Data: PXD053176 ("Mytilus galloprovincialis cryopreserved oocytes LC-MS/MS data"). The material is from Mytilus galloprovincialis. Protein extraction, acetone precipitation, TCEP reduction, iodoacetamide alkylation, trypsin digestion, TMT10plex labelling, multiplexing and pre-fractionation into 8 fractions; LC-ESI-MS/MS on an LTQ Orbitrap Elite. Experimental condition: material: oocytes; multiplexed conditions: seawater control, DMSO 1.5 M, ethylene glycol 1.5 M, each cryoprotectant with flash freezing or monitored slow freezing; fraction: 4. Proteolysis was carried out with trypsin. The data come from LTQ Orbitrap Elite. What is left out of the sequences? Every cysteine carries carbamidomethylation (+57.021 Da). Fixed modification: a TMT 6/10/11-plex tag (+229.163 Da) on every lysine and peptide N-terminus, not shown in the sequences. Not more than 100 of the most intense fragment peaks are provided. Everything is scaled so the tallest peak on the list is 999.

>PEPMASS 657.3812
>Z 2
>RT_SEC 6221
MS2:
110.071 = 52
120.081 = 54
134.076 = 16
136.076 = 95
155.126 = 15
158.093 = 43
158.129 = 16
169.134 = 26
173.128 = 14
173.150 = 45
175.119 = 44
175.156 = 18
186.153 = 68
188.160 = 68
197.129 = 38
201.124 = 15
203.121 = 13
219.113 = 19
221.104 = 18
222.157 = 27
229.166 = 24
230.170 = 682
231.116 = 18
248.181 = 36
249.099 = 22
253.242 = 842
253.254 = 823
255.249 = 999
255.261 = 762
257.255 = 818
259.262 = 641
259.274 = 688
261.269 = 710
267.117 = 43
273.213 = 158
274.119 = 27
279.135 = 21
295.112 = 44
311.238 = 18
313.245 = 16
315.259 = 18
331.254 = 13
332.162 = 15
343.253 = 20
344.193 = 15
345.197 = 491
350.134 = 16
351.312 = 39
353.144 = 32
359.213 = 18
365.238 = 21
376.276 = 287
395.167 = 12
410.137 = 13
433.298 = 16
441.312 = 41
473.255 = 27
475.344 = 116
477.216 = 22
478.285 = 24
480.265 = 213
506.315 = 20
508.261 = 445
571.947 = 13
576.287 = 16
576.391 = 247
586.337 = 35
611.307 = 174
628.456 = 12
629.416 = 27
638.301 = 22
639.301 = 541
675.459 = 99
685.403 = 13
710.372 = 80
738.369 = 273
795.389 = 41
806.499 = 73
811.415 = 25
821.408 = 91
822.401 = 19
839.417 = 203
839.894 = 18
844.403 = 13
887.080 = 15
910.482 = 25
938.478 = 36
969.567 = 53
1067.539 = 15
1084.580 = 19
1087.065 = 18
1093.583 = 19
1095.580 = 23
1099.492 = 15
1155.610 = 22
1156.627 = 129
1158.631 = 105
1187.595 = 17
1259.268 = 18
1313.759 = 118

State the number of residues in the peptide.
Number of residues: 7.

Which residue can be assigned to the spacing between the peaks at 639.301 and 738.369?
The gap is 99.068, which matches valine (V), residue mass 99.068.

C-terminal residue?
K, that is, lysine.

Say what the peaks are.
  376.276 y1 +K
  475.344 y2 +V
  576.391 y3 +T
  675.459 y4 +V
  806.499 y5 +M
  969.567 y6 +Y
  345.197 b1 +D
  508.261 b2 +Y
  639.301 b3 +M
  738.369 b4 +V
  839.417 b5 +T
  938.478 b6 +V
  821.408 b5-H2O
  480.265 a2
  611.307 a3
  710.372 a4
  1313.759 precursor
  332.162 internal MVT
  136.076 imm(Y)
  230.170 cleaved tag

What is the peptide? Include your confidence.
DYMVTVK
Probability: 0.99
Competing matches: none

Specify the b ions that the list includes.
b1, b2, b3, b4, b5 and b6.

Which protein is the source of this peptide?
Sodium/potassium-transporting ATPase subunit beta (MGAL_10B069418, A0A8B6G2E0), residues 223 to 229.